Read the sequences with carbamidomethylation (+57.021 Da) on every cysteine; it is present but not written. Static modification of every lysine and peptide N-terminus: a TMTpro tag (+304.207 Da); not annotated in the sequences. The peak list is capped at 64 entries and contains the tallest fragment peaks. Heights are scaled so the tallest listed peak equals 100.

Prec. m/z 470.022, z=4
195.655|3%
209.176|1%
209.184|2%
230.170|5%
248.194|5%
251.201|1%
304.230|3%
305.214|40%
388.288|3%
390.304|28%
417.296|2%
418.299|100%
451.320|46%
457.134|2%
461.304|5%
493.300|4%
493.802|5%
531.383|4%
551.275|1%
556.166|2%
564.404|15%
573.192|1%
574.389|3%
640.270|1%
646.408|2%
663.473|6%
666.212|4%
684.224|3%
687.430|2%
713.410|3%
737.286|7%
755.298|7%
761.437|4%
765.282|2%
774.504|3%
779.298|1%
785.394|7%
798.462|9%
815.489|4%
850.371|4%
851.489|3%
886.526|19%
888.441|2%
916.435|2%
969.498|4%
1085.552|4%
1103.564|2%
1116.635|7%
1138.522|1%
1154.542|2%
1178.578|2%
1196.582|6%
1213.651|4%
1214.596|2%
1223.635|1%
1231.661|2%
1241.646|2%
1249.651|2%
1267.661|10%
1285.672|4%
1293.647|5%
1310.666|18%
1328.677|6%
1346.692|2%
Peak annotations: no ion series assigned
Plausible peptides: none found

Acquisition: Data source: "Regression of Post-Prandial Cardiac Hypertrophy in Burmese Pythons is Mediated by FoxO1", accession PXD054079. Derived from Python bivittatus. Conditions of this sample: material: heart ventricle tissue; mixed: pooled feeding timepoints (TMT multiplex). The proteins underwent trypsin digestion. The spectra were recorded on Q Exactive HF-X. The peak lists were processed by MaxQuant, which moves fragments of known charge to their 1+ m/z.